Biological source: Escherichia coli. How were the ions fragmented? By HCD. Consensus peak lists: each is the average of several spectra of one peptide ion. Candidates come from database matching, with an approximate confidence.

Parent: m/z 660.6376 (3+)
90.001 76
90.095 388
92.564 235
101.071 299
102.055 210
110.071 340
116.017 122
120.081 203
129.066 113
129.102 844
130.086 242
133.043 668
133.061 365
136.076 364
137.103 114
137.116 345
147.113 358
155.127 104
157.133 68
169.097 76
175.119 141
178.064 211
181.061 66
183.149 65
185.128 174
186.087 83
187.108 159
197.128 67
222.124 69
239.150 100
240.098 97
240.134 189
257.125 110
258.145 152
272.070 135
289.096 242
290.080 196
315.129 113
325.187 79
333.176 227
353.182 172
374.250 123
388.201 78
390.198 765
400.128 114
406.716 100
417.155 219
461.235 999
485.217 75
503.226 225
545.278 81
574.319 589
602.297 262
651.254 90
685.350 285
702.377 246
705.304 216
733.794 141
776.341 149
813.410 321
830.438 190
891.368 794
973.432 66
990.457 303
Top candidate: KQMDVCADVC[Carbamidomethyl]QQIAGGEK, confident
Mods: carbamidomethylation on C10
Molecular formula: C79H134N24O29S3
Matched intensity: 70%
Bonds covered: 13 of 17
Taxon: Escherichia coli
Interpreted peaks:
* 147.11 = y1 +K
* 333.18 = y3 +GE
* 390.20 = y4 +G
* 461.24 = y5 +A
* 574.32 = y6 +I
* 702.38 = y7 +Q
* 830.44 = y8 +Q
* 388.20 = b3 +KQM
* 503.23 = b4 +D
* 602.30 = b5 +V
* 705.30 = b6 +C
* 776.34 = b7 +A
* 891.37 = b8 +D
* 129.10 = y1-18
* 130.09 = y1-17
* 258.15 = y2-18
* 685.35 = y7-17
* 813.41 = y8-17
* 406.72 = y8-18^2
* 239.15 = b2-18
* 240.13 = b2-17
* 120.08 = b2-18^2
* 485.22 = b4-18
* 990.46 = precursor^2
* 129.07 = internal AG
* 157.13 = internal IA-28
* 185.13 = internal IA
* 186.09 = internal AGG
* 257.13 = internal QQ
* 289.10 = internal C[Carbamidomethyl]Q
* 290.08 = internal CAD
* 315.13 = internal AGGE
* 417.16 = internal C[Carbamidomethyl]QQ
* 101.07 = imm. Q
* 102.06 = imm. E
* 133.04 = imm. C(cam)